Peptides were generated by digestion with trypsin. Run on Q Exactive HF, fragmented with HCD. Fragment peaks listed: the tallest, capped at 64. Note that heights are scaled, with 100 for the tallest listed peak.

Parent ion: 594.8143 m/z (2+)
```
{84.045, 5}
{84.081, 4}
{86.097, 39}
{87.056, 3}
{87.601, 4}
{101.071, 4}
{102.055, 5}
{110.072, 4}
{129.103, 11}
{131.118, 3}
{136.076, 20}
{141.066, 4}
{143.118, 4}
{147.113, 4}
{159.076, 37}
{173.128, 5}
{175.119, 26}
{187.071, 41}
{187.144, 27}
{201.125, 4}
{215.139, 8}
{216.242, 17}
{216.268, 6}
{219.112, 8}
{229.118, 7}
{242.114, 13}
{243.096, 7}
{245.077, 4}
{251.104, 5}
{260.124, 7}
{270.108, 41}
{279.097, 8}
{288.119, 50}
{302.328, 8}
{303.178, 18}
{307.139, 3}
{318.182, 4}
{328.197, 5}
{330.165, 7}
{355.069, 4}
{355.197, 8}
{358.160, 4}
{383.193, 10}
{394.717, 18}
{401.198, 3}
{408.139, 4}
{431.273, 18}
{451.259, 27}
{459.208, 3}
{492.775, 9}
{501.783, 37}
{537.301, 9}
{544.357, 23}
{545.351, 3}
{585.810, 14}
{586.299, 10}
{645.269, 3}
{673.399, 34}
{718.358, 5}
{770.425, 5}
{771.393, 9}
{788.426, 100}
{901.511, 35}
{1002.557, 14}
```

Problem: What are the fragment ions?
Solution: 175.119 y1+ | 303.178 y2+ | 431.273 y3+ | 544.357 y4+ | 673.399 y5+ | 788.426 y6+ | 394.717 y6++ | 901.511 y7+ | 451.259 y7++ | 1002.557 y8+ | 501.783 y8++ | 537.301 y9++ | 187.071 b2+ | 288.119 b3+ | 645.269 b6+ | 328.197 y5-H2O++ | 771.393 y6-NH3+ | 492.775 y8-H2O++ | 270.108 b3-H2O+ | 383.193 b4-H2O+ | 159.076 a2+ | 260.124 a3+ | 585.810 precursor-H2O++ | 586.299 precursor-NH3++ | 187.144 int TI-CO | 201.125 int ID-CO | 215.139 int TI | 229.118 int ID | 245.077 int DE | 330.165 int TID | 358.160 int IDE | 459.208 int TIDE | 84.045 imm E-H2O | 84.081 imm K-NH3 | 86.097 imm L/I | 101.071 imm Q | 102.055 imm E

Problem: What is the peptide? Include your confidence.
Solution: DATIDELKQR
Chance of being right: 99%

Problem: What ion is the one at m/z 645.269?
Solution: m/z 645.269, ion b6+, the first 6 residues (DATIDE), charge 1+.

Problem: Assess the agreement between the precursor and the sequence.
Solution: Computed m/z 594.8146, giving -0.5 ppm error.

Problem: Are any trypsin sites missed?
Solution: 1 (after K8).